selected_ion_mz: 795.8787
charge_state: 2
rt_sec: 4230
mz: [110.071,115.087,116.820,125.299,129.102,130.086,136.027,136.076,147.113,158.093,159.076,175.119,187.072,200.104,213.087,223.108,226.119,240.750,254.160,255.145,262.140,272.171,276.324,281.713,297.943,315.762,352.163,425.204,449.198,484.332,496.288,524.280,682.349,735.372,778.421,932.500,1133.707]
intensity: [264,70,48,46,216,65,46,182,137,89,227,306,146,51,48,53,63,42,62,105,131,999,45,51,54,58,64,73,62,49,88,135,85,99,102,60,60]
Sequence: DAANGETHIGLSYDK (confidence 90%)
Chemical formula: C67H103N19O26 | Theoretical neutral mass: 1589.7322 Da | Error: +6.7 ppm | Share of listed intensity explained: 35% | Bonds covered: 6 of 14 | From protein: Pyruvate kinase (CHLRE_05g234700v5, A0A2K3DST4) | Position in protein: 264-278 | Organism: Chlamydomonas reinhardtii | Stretches of unproven order: D1-A2, A3-T7, H8-I9, G10-S12
Ions assigned:
110.071 → immonium H
129.102 → y1-18
130.086 → y1-17
136.076 → immonium Y
147.113 → y1
159.076 → a2
187.072 → b2
262.140 → y2
425.204 → y3
682.349 → y6
932.500 → y8

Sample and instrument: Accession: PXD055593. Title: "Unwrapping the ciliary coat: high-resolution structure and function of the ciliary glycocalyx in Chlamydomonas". Species: Chlamydomonas reinhardtii. Sample details: strain: M32; genotype: wild type; material: isolated cilia. Peptides were produced with trypsin as the protease. Tandem mass spectra were obtained on Q Exactive HF by means of HCD fragmentation.